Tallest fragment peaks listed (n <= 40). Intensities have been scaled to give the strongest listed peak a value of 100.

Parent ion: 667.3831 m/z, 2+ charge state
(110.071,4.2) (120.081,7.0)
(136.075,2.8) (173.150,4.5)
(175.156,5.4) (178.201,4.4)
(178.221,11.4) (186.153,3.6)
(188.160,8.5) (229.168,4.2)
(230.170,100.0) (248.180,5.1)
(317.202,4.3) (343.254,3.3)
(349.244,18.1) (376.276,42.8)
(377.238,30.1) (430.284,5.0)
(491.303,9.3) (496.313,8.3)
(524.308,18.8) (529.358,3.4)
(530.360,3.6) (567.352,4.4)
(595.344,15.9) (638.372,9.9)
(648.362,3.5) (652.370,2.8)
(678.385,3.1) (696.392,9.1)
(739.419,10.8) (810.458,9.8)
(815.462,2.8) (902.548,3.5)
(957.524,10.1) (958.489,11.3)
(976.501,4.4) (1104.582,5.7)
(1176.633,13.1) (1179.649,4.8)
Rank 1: [TMT6plex]-FFATFDK[TMT6plex]
Posterior probability: 99%
PTMs: a TMT 6/10/11-plex tag on the N-terminus and a TMT 6/10/11-plex tag on K7 | Molecular formula: C60[13C]8H98N10[15N]2O15 | Precursor mass error: +2.5 ppm | Matched intensity: 74% | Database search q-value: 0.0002 | Stretches of unproven order: none
Labelled peaks: y1 (376.276), y2 (491.303), y3 (638.372), y4 (739.419), y5 (810.458), y6 (957.524), b1 (377.238), b2 (524.308), b3 (595.344), b4 (696.392), b6 (958.489), b4-18 (678.385), a1 (349.244), a2 (496.313), a3 (567.352), imm F (120.081), tag ion (230.170)

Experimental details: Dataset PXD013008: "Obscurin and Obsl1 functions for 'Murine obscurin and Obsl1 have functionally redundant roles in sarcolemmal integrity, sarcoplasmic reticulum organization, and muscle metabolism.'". Source species: Mus musculus. Conditions of this sample: run type: fraction series; material: soleus muscle. The sample was digested using trypsin. Mass spectrometer LTQ Orbitrap Elite, fragmentation HCD.